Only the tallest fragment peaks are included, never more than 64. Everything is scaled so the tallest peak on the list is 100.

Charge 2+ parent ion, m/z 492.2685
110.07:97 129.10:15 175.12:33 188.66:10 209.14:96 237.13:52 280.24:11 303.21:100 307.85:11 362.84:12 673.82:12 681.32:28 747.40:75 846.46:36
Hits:
  HVESIDKR (probable)
Formula: C41H70N14O14
Theoretical neutral mass: 982.5196 Da
Precursor mass error: +2.9 ppm
Explained intensity: 88%
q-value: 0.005
Protein: Leucine-rich repeat-containing protein 1 (LRRC1, Q9BTT6)
Precursor neutral mass: 982.522 Da
Order taken from the database: E3-D6
Peak assignments: 110.07 is imm(H), 175.12 is y1, 209.14 is a2, 237.13 is b2, 303.21 is y2, 681.32 is b6, 747.40 is y6, 846.46 is y7

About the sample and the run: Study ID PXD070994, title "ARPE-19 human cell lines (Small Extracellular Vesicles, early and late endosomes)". The analysed material came from Homo sapiens. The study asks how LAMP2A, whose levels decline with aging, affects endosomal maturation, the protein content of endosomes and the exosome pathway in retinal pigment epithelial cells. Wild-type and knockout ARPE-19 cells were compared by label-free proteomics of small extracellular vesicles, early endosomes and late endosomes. The sample: strain: ARPE-19; material: small extracellular vesicles. For digestion, trypsin was used. The spectra were recorded on Q Exactive HF.